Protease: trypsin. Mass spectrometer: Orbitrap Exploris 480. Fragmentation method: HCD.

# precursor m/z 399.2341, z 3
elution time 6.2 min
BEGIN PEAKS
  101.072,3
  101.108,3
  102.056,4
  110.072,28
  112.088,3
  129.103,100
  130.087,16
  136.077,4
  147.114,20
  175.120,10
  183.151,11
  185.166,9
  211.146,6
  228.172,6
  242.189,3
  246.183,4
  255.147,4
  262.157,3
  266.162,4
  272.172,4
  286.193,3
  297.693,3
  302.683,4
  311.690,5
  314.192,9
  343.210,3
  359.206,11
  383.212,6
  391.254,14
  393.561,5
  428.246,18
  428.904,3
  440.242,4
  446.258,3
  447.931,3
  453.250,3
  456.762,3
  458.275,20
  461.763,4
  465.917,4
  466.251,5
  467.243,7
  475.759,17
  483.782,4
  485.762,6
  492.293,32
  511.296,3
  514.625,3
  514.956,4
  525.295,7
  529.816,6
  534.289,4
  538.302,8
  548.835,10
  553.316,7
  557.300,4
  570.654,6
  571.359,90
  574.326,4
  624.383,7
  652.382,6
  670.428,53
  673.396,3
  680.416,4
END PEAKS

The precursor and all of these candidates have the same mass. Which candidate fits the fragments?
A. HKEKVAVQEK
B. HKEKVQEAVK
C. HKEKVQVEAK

HKEKVQEAVK, labeled B.

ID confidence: 0.99
Fragment matches: 147.114 [y1] | 246.183 [y2] | 446.258 [y4] | 574.326 [y5] | 673.396 [y6] | 529.816 [y9^2+] | 266.162 [b2] | 262.157 [b4^2+] | 311.690 [b5^2+] | 440.242 [b7^2+] | 475.759 [b8^2+] | 525.295 [b9^2+] | 129.103 [y1-18] | 130.087 [y1-17] | 428.246 [y4-18] | 557.300 [y5-17] | 456.762 [y8-18^2+] | 302.683 [b5-18^2+] | 467.243 [b8-17^2+] | 393.561 [parent-17^3+] | 101.072 [immonium Q] | 101.108 [immonium K] | 102.056 [immonium E] | 110.072 [immonium H]
Another precursor seems to contribute: KVLVSPR [z=2] - 175.120 [y1] | 228.172 [b2] | 272.172 [y2] | 359.206 [y3] | 458.275 [y4] | 571.359 [y5] | 670.428 [y6]